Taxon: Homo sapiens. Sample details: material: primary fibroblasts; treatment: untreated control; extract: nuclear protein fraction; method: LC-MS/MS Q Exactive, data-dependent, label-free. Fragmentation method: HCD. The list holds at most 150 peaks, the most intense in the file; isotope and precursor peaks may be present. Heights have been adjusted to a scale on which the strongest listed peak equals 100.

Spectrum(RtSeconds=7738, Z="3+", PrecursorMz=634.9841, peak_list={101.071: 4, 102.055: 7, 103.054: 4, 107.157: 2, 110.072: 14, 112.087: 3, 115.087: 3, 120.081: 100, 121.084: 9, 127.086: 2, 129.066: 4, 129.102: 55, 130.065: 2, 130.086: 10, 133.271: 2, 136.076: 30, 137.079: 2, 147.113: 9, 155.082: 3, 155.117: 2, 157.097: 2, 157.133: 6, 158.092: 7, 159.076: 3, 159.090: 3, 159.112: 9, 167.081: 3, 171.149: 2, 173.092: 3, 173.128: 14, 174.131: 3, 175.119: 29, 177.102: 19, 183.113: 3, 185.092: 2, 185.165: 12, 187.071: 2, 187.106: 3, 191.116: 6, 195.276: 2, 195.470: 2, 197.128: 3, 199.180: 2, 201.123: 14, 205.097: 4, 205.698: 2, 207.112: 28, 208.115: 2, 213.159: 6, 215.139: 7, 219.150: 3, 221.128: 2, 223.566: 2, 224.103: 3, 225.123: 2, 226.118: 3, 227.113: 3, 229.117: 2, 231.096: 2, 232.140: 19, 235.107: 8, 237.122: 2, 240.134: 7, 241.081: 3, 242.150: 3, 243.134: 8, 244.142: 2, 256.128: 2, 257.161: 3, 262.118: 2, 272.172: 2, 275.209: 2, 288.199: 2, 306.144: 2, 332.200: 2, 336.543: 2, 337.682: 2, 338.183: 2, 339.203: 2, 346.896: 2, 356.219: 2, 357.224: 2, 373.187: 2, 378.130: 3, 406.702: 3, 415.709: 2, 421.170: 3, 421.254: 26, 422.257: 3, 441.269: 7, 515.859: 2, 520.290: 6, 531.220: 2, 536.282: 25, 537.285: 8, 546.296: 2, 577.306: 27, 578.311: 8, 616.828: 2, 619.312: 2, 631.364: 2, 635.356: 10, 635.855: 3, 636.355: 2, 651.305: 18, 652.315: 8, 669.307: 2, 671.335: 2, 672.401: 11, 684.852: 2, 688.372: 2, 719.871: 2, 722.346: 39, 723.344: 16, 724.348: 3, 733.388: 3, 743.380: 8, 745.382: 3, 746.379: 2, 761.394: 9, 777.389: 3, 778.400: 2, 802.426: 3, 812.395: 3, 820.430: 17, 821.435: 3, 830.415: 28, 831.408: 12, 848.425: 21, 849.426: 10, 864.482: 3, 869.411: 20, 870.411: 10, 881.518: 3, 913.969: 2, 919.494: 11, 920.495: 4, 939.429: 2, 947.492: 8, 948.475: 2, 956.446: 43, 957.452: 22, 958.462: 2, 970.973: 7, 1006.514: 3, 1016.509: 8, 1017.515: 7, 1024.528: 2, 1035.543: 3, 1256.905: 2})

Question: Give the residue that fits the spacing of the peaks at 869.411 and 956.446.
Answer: With a residue mass of 87.032, serine (S) matches the gap of 87.035.

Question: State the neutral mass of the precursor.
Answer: Computed: 1901.930 Da. Method: (m/z − 1.00728) × 3.

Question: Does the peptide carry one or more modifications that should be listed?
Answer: No, nothing to report.

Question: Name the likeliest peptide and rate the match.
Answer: SRLYGPSSVSFADDFVR
Probability correct: 98%
Close rivals: n/a

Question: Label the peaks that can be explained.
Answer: 112.09 (R-NH3 immonium), 120.08 (F immonium), 121.08 (F immonium isotope), 127.09 (internal GP-CO), 136.08 (Y immonium), 137.08 (Y immonium isotope), 155.08 (internal GP), 157.10 (internal PS-CO), 158.09 (y1-NH3), 159.08 (internal AD-CO), 159.11 (internal SV-CO), 167.08 (internal PS-H2O), 175.12 (y1), 185.09 (internal PS), 187.07 (internal AD), 187.11 (internal SV), 207.11 (internal SF-CO), 208.12 (internal SF-CO isotope), 227.11 (b2-NH3), 235.11 (internal SF), 244.14 (b2), 257.16 (y2-NH3), 306.14 (internal SFA), 337.68 (b6++), 357.22 (b3), 378.13 (internal DDF), 415.71 (b8-H2O++), 421.17 (internal SFAD), 421.25 (y3), 422.26 (y3 isotope), 520.29 (b4), 536.28 (y4), 537.29 (y4 isotope), 577.31 (b5), 578.31 (b5 isotope), 651.31 (y5), 722.35 (y6), 723.34 (y6 isotope), 724.35 (y6 2nd isotope), 743.38 (b7-H2O), 761.39 (b7), 820.43 (a8), 821.44 (a8 isotope), 848.43 (b8), 849.43 (b8 isotope), 869.41 (y7), 870.41 (y7 isotope), 919.49 (a9), 920.50 (a9 isotope), 947.49 (b9), 956.45 (y8), 957.45 (y8 isotope), 958.46 (y8 2nd isotope), 1016.51 (b10-H2O), 1017.52 (b10-H2O isotope)

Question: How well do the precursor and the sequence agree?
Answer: Error +1.7 ppm vs. calculated m/z 634.9830.

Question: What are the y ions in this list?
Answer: y1, y3, y4, y5, y6, y7 and y8.